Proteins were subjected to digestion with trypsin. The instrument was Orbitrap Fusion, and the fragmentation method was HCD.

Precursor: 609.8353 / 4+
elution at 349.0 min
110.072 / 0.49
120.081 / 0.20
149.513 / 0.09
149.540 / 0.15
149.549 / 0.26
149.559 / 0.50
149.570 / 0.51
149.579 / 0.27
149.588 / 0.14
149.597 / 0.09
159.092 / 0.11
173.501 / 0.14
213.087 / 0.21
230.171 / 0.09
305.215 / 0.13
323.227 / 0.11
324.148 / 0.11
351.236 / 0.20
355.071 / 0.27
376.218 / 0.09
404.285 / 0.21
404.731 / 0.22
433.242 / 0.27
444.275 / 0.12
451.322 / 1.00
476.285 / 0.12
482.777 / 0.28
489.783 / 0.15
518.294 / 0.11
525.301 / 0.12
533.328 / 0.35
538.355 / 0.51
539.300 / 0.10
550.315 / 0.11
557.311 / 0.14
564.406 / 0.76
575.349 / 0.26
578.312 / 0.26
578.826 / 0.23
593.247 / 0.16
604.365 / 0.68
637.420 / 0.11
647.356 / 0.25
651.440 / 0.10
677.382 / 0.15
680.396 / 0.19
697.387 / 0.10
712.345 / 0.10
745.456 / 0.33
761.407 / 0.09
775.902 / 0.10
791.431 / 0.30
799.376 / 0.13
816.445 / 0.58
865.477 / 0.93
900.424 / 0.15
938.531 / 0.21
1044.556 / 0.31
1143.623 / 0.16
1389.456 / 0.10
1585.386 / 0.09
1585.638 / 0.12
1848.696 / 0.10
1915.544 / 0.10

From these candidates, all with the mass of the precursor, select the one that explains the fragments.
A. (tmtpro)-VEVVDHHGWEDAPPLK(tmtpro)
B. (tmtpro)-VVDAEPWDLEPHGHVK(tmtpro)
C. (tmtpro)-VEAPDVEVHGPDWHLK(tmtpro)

C fits best. How many b and y ions match? 4 for A, 3 for B and 14 for C.

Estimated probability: 99%
Annotation: y1 451.32 | y2 564.41 | b3 604.37 | b5 816.45 | Imm-H 110.07 | b2 533.33 | b7 1044.56 | y8++ 647.36 | y7++ 578.83 | b1 404.29 | y3++ 351.24 | b8 1143.62 | intact tag 305.22 | y4++ 444.28 | y6++ 550.32 | Imm-W 159.09 | y10++ 761.41